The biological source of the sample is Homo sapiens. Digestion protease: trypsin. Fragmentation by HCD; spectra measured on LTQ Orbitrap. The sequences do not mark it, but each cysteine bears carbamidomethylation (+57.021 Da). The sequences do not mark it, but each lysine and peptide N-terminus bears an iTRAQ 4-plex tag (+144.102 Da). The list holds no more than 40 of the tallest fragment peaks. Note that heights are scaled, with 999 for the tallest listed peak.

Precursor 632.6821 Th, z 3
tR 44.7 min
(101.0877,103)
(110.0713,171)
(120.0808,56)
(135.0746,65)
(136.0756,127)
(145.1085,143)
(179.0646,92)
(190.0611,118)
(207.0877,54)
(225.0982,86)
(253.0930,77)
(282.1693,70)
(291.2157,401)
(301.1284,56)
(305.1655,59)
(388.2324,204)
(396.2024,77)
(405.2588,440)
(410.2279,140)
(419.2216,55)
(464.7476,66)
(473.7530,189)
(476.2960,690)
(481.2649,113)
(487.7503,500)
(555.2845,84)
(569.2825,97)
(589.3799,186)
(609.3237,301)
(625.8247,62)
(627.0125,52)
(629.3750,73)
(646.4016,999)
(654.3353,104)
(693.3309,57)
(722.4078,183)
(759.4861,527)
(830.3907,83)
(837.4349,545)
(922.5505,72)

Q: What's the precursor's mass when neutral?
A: The calculation (m/z − 1.00728) × 3 returns 1895.024 Da.

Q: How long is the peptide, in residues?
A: Residues: 14.

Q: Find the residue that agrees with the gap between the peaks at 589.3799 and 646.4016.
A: Gap 57.0217: glycine (G), residue mass 57.0215.

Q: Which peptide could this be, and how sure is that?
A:
1) HQAQIDHYLGLANK - very high, 99%

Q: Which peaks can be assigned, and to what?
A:
* 291.2157 = y1 +K
* 405.2588 = y2 +N
* 476.2960 = y3 +A
* 589.3799 = y4 +L
* 646.4016 = y5 +G
* 759.4861 = y6 +L
* 922.5505 = y7 +Y
* 282.1693 = b1 +H
* 410.2279 = b2 +Q
* 481.2649 = b3 +A
* 609.3237 = b4 +Q
* 305.1655 = b4^2
* 722.4078 = b5 +I
* 837.4349 = b6 +D
* 419.2216 = b6^2
* 487.7503 = b7^2 +H
* 569.2825 = b8^2 +Y
* 625.8247 = b9^2 +L
* 654.3353 = b10^2 +G
* 388.2324 = y2-NH3
* 629.3750 = y5-NH3
* 627.0125 = precursor-NH3^3
* 225.0982 = internal DH-CO
* 253.0930 = internal DH
* 301.1284 = internal HY
* 110.0713 = Imm-H
* 136.0756 = Imm-Y
* 145.1085 = whole tag

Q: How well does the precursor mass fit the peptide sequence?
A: The error is -0.7 ppm relative to the theoretical m/z of 632.6825.

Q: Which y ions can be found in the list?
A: y1, y2, y3, y4, y5, y6 and y7.

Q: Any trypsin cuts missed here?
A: No missed sites.